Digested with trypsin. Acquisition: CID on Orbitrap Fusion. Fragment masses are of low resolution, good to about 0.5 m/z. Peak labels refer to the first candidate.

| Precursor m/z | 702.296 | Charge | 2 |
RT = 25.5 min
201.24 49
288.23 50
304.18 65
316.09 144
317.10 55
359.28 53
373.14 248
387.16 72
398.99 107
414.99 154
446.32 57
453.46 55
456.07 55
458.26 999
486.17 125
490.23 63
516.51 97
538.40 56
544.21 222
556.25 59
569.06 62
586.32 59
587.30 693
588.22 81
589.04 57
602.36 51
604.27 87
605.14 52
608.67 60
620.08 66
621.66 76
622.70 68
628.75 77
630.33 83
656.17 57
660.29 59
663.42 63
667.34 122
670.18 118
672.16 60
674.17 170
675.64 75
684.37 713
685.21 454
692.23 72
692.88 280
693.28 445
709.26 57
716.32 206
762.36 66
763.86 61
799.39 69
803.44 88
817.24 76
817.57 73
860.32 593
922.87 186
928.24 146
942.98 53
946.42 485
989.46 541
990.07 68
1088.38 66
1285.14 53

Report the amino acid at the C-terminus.
Arginine (R)

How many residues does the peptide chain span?
Residue count: 13.

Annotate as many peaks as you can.
458.26: y4
587.30: y5 +E
716.32: y6 +E
803.44: y7 +S
860.32: y8 +G
989.46: y9 +E
602.36: y11^2 +DV
201.24: b2 +AE
316.09: b3 +D
414.99: b4 +V
544.21: b5 +E
817.24: b8 +GSE
946.42: b9 +E
486.17: y9-H2O^2
670.18: b7-H2O
799.39: b8-H2O
928.24: b9-H2O
288.23: a3
387.16: a4
660.29: a7
693.28: parent-H2O^2
588.22: y5 13C

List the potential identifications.
AEDVEGSEEPEGR
Conf.: firm

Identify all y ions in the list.
y4, y5, y6, y7, y8, y9 and y11.

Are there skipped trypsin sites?
Missed cleavages: none.